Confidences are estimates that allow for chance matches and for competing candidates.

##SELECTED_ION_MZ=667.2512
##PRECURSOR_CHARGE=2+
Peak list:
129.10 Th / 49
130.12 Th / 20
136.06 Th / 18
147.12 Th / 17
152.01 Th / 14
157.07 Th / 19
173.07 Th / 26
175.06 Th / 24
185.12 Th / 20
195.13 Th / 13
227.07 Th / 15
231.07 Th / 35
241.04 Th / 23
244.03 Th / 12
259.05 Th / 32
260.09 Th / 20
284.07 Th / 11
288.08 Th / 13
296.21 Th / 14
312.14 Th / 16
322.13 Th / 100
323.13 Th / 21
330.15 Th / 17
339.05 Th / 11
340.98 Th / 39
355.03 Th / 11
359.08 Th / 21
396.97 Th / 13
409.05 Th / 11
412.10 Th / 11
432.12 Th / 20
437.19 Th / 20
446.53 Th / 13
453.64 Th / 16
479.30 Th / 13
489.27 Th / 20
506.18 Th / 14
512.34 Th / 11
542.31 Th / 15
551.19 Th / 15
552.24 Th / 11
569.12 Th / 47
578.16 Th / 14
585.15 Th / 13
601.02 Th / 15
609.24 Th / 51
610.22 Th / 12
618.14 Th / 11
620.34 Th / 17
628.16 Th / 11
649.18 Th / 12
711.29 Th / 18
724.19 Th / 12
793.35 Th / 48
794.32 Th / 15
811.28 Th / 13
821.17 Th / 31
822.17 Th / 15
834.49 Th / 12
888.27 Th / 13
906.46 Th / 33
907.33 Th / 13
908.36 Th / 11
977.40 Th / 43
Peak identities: 175.06 y1 +R | 322.13 y2 +F | 437.19 y3 +D | 552.24 y4 +D | 609.24 y5 +G | 724.19 y6 +D | 259.05 b2 +EE | 330.15 b3 +A | 157.07 y1-18 | 793.35 y7-98 | 906.46 y8-98 | 977.40 y9-98 | 241.04 b2-18 | 312.14 b3-18 | 231.07 a2 | 794.32 y7-98 iso1 | 907.33 y8-98 iso1
Top candidate: EEALS[Phospho]DGDDFR
Confidence in the match: 99%
Modified residues: phosphorylation on S5 | Elemental formula: C51H77N14O26P | Theoretical neutral mass: 1332.4871 Da | Precursor error: +0.6 ppm | Share of listed intensity explained: 39% | Bond coverage: 8 of 10 | Protein match: DNA repair protein complementing XP-C cells homolog (Xpc, P51612) | Protein positions: 89-99 | Order not fixed by the main ion series: L4-S5

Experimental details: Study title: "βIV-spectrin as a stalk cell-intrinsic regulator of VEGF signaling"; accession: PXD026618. Source organism: Mus musculus. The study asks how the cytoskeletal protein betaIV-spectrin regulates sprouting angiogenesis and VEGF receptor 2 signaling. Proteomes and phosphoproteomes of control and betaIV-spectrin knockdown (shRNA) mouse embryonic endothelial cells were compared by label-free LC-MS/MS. Sample conditions: material: endothelial cells; extract: phosphopeptide enrichment, Fe-NTA. Acquired on Orbitrap Fusion Lumos. Fragments were measured at unit resolution, so match them within 0.5 m/z.